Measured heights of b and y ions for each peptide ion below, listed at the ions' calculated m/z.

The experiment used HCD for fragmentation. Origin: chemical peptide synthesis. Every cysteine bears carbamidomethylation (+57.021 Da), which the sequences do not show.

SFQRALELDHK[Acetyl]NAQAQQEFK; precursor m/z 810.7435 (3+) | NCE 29
147.113 330 "y1", 235.108 50 "b2", 294.181 490 "y2", 423.224 100 "y3", 519.267 40 "b4", 551.282 160 "y4", 590.305 90 "b5", 599.304 280 "b10²⁺", 679.341 150 "y5", 684.357 590 "b11²⁺",
685.844 320 "y11²⁺", 703.389 130 "b6", 741.378 640 "b12²⁺", 743.358 120 "y12²⁺", 750.378 300 "y6", 776.897 570 "b13²⁺", 799.900 140 "y13²⁺", 832.431 500 "b7", 840.926 460 "b14²⁺", 876.445 320 "b15²⁺",
878.437 170 "y7", 940.474 410 "b16²⁺", 945.515 220 "b8", 949.474 380 "y8", 956.482 80 "y16²⁺", 1004.503 280 "b17²⁺", 1060.542 1000 "b9", 1063.517 580 "y9", 1069.025 440 "b18²⁺", 1142.559 80 "b19²⁺",
1197.601 200 "b10", 1233.622 290 "y10", 1367.707 40 "b11"

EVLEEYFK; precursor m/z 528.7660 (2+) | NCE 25
147.113 150 "y1", 229.118 300 "b2", 294.181 290 "y2", 342.202 30 "b3", 358.169 20 "y5²⁺", 414.711 670 "y6²⁺", 457.245 310 "y3", 464.245 20 "y7²⁺", 471.245 10 "b4", 586.287 690 "y4",
715.330 990 "y5", 828.414 1000 "y6", 927.482 30 "y7"

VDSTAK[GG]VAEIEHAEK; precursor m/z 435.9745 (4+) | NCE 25
147.113 370 "y1", 215.103 420 "b2", 242.629 60 "y4²⁺", 276.155 70 "y2", 347.193 130 "y3", 358.682 40 "b6²⁺", 363.693 200 "y6²⁺", 408.217 130 "b7²⁺", 423.226 200 "y10³⁺", 428.214 230 "y7²⁺",
446.905 200 "y11³⁺", 463.733 1000 "y8²⁺", 474.219 100 "b5", 480.588 210 "y12³⁺", 484.251 340 "y4", 489.248 50 "b13³⁺", 509.598 460 "y13³⁺", 513.267 730 "y9²⁺", 547.941 360 "y14³⁺", 613.294 380 "y5",
634.336 360 "y10²⁺", 669.854 420 "y11²⁺", 716.357 170 "b6", 720.378 250 "y12²⁺", 726.378 480 "y6", 855.421 350 "y7", 926.458 320 "y8", 1025.526 120 "y9"

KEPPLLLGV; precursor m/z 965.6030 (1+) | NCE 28
565.334 50 "b5", 611.413 30 "y6", 678.419 150 "b6", 708.465 1000 "y7", 791.503 200 "b7", 837.508 10 "y8", 848.524 40 "b8"